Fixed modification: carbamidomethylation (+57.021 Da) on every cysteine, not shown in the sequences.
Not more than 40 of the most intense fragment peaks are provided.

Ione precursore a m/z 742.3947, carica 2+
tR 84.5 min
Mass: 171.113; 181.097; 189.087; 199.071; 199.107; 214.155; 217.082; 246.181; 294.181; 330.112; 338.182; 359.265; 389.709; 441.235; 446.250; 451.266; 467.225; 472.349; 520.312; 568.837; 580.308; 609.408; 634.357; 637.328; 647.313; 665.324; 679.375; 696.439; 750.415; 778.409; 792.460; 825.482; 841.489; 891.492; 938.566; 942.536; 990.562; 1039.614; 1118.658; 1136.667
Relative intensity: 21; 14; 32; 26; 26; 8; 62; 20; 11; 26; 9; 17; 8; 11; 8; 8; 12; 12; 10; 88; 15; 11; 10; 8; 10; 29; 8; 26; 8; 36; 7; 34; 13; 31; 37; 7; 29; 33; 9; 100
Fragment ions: internal PT-CO = 171.11; internal PT-H2O = 181.10; a2 = 189.09; b2-H2O = 199.07; internal PT = 199.11; b2 = 217.08; y2 = 246.18; b3-H2O = 330.11; internal SHI = 338.18; y3 = 359.27; internal PTLE = 441.24; internal SHIL = 451.27; internal LESH = 467.23; y4 = 472.35; y9 2+ = 520.31; y10 2+ = 568.84; y5 = 609.41; y11 2+ = 634.36; internal PTLESH = 665.32; y6 = 696.44; y7 = 825.48; y8 = 938.57; y9 = 1039.61; y10-H2O = 1118.66; y10 = 1136.67
Ranking:
- DTMPTLESHILVK	99%
Calculated mass: 1482.7752 Da; Precursor mass error: -0.2 ppm; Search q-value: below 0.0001; Protein match: Oligopeptide ABC transporter, periplasmic oligopeptide-binding protein (SPO0706, Q5LVJ5); Species: Ruegeria pomeroyi

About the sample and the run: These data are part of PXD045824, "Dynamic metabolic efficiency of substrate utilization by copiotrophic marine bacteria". Organisms in this study: Alteromonas macleodii and Ruegeria pomeroyi DSS-3. The sample: strain: DSS-3; material: cells; medium: glucose + acetate. Cleavage enzyme: trypsin. The spectra were recorded on Orbitrap Fusion.